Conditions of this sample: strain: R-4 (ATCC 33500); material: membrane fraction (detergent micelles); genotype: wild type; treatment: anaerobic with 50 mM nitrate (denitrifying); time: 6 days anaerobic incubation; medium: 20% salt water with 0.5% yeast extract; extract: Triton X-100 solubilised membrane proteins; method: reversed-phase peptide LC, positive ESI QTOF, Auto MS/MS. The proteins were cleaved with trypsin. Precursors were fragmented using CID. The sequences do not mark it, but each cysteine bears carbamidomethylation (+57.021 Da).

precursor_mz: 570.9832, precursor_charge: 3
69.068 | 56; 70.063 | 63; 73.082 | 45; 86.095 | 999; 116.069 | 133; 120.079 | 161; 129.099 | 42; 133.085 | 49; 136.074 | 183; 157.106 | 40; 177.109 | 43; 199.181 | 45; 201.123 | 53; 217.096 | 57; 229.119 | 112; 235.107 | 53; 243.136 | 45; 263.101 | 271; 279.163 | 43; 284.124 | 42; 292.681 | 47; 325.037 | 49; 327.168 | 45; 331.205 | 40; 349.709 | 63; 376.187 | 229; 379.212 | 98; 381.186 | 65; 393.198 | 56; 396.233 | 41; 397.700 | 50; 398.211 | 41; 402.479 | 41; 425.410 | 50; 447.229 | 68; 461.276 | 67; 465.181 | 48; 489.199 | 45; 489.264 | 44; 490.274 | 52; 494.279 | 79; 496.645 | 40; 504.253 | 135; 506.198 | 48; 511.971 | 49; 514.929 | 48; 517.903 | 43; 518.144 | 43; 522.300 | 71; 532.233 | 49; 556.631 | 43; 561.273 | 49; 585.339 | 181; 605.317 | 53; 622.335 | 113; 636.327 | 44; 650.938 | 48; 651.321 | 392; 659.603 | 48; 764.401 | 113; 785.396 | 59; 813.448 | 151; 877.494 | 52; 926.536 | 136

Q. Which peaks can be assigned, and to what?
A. imm(P) = 70.063, imm(L/I) = 86.095, y1 = 116.069, imm(Y) = 136.074, b6++ = 349.709, int. QLH = 379.212, y3 = 381.186, y6++ = 393.198, y4 = 494.279, b5 = 585.339, y10-H2O++ = 605.317, y5 = 622.335, y6 = 785.396, b7 = 813.448, b8 = 926.536

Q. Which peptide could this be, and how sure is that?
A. LRVDTIDLYQLHQP (90%)

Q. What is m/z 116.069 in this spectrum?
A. Assignment for m/z 116.069: y1, i.e. the last residue (P), charge 1+.

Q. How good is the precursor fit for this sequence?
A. m/z calculated: 570.9773. Resulting error: +10.3 ppm.

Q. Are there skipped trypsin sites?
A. The chain stayed uncut after R2, which makes 1.

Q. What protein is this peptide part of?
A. Oxidoreductase (yccK, I3R365), residues 120 to 133.